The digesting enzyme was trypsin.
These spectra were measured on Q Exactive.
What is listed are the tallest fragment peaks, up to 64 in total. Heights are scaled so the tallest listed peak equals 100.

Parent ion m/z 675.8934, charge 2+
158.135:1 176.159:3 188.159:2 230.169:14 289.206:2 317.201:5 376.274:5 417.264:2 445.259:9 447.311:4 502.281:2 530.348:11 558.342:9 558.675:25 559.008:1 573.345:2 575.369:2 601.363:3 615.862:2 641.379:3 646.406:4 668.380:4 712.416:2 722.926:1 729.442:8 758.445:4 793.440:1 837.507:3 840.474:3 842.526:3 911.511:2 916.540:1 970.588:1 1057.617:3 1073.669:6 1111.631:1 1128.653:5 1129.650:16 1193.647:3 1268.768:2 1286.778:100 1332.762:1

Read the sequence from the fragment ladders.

The precursor is at m/z 675.8934, its charge is 2+, and its neutral mass is 1349.772 Da.

y ladder (C-terminus first), start = water + proton (19.018):
y1 376.274: +357.256 = K(+229.16)
y2 447.311: +71.037 = A
y3 575.369: +128.058 = Q
y4 646.406: +71.037 = A
y5 793.440: +147.034 = M(+15.99)
Step from the final y ion to the whole peptide (MH+): 557.34 = an open gap

With a proton (1.007) as the starting point, the b ladder from the N-terminus reads:
b1 317.201: +316.194 = S with the terminal +229.16
b2 445.259: +128.058 = Q
b3 558.342: +113.083 = L/I

The spectrum matches [TMT6plex]-SQIM[Oxidation]AQAK[TMT6plex], whose calculated mass is 1349.774 Da. The masses do not tell L from I, so that choice is not read from the ladders.

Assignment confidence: firm, 99%
Assignments: 230.169 [tag ion], 289.206 [a1], 317.201 [b1], 376.274 [y1], 417.264 [a2], 445.259 [b2], 447.311 [y2], 530.348 [a3], 558.342 [b3], 575.369 [y3], 641.379 [b4-CH4SO], 646.406 [y4], 712.416 [b5-CH4SO], 729.442 [y5-CH4SO], 793.440 [y5], 840.474 [b6-CH4SO], 842.526 [y6-CH4SO], 911.511 [b7-CH4SO], 970.588 [y7-CH4SO]